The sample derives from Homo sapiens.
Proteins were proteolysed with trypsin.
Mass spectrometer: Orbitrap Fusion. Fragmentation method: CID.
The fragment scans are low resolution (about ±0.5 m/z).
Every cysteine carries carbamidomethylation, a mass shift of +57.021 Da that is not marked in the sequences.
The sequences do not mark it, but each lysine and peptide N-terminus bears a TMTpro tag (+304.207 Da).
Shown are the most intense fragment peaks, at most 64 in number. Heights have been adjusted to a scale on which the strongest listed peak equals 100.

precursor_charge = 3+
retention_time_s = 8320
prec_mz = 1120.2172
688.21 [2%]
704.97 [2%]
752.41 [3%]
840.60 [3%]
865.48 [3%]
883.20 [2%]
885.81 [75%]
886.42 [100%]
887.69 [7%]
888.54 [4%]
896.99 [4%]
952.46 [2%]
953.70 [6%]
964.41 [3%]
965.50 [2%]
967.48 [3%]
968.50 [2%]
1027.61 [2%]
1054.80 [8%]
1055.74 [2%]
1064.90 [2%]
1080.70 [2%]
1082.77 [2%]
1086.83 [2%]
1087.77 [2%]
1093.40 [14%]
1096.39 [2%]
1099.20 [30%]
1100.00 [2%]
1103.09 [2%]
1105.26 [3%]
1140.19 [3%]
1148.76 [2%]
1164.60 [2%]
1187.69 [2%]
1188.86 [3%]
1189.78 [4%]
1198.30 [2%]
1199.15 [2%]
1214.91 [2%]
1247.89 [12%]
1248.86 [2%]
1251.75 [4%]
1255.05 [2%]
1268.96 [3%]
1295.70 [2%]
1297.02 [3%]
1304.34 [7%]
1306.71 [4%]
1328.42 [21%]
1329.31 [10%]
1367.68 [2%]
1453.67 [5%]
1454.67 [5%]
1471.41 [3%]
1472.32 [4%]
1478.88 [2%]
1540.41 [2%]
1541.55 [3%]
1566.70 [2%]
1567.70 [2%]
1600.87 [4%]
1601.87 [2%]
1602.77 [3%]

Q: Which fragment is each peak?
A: y6 (752.41), y7 +L (865.48), y8 +V (964.41), y11 +TSV (1251.75), y13 +SD (1453.67), y14 +I (1566.70), b7 (1080.70), b13^2 (896.99), b14^2 +I (953.70), b16^2 +SD (1054.80), b17^2 +T (1105.26), b19^2 +SV (1198.30), b20^2 +V (1247.89), b21^2 +L (1304.34), b24^2 +SM(+15.99)D (1478.88), y13 isotope (1454.67), y14 isotope (1567.70)

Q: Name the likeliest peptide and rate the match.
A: ALYDAELSQMQTHISDTSVVLSM(+15.99)DNNR, confident

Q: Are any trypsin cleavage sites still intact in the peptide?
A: Zero.

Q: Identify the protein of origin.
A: Keratin, type II cytoskeletal 6A (KRT6A, P02538), residues 300 to 326; it is shared, with other genes numbering 2.

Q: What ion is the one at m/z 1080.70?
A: m/z 1080.70 = b7; the first 7 residues (ALYDAEL), charge 1+.